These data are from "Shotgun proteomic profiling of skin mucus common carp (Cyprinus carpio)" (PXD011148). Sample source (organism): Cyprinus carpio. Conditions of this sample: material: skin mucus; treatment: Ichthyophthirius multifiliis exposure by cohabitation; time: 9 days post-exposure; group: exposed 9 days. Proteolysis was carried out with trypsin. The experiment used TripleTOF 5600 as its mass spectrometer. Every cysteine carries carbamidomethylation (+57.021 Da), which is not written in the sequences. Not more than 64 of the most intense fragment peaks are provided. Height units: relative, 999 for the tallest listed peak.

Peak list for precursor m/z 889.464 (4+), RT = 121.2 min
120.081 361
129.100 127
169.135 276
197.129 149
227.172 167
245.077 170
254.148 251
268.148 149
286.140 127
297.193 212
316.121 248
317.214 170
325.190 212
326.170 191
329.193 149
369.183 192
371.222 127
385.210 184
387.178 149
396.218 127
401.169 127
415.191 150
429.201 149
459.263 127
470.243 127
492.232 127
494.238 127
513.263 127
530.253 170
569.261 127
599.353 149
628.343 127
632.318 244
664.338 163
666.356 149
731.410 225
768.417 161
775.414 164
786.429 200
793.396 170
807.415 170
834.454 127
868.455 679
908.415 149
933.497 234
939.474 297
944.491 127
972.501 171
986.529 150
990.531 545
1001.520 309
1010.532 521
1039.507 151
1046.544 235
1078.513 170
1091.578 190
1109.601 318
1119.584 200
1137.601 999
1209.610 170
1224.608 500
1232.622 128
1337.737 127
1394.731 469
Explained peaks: 317.214 (y3 +LGK) | 632.318 (y6 +AED) | 868.455 (y8 +HV) | 939.474 (y9 +A) | 470.243 (y9^2+) | 1010.532 (y10 +A) | 1109.601 (y11 +V) | 1224.608 (y12 +D) | 1394.731 (y14 +GI) | 1209.610 (y25^2+) | 786.429 (b8) | 933.497 (b9 +F) | 990.531 (b10 +G) | 1137.601 (b11 +F) | 129.100 (y1-18) | 1091.578 (y11-18) | 396.218 (b4-18) | 768.417 (b8-18) | 385.210 (b8-17^2+) | 972.501 (b10-18) | 1119.584 (b11-18) | 197.129 (int. PV) | 254.148 (int. PVG) | 120.081 (Imm-F)
Hits:
  KLDGLTTGFGFPVGAATLADEVGIDVAAHVAEDLGK - 0.90
Modifications: none; Share of listed intensity explained: 53%; Measured neutral mass: 3553.827 Da; Order not fixed by the main ion series: K1-G8, P12-V22, G23-I24, H29-V30, A31-D33, L34-K36